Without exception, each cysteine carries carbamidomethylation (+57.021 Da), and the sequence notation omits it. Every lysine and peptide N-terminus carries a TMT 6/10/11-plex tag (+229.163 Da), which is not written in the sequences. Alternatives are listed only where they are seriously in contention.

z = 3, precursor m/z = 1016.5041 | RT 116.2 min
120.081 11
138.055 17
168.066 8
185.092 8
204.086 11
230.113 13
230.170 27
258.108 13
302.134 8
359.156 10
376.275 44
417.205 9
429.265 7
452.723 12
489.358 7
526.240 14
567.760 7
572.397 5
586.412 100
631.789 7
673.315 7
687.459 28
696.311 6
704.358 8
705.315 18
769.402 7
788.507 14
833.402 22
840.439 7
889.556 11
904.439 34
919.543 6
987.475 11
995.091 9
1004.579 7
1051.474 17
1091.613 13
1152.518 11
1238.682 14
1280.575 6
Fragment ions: 376.28 is y1 +K; 489.36 is y2 +I; 586.41 is y3 +P; 687.46 is y4 +T; 788.51 is y5 +T; 889.56 is y6 +T; 1004.58 is y7 +D; 1091.61 is y8 +S; 1238.68 is y9 +F; 429.27 is b2 +AQ; 704.36 is b4 +M[+15.9949]Q; 833.40 is b5 +E; 904.44 is b6 +A; 1051.47 is b7 +M[+15.9949]; 1152.52 is b8 +T; 1280.58 is b9 +Q; 769.40 is b5-CH4SO; 840.44 is b6-CH4SO; 987.48 is b7-CH4SO; 230.11 is internal TQ; 258.11 is internal QE; 302.13 is internal VSD; 359.16 is internal TQE; 120.08 is immonium F; 230.17 is intact tag
Interpretation: AQM[+15.9949]QEAM[+15.9949]TQEVSDVFSDTTTPIK, very high
PTMs: oxidation on M3 and oxidation on M7
Monoisotopic mass: 3046.4881 Da
Matched intensity: 76%
Backbone bonds with an ion: 16 of 22
Precursor neutral mass: 3046.490 Da

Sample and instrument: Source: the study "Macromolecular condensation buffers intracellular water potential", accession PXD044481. The sample analysed here came from Mus musculus. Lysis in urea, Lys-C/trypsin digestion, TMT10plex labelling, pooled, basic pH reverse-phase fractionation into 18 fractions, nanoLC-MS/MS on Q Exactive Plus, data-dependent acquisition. Sample details: material: primary lung fibroblasts; tmt channels: control, hypoosmotic, hyperosmotic, low temperature, high temperature (duplicates) mixed in one run. The protein sample was treated with trypsin for digestion. Fragmentation used: HCD.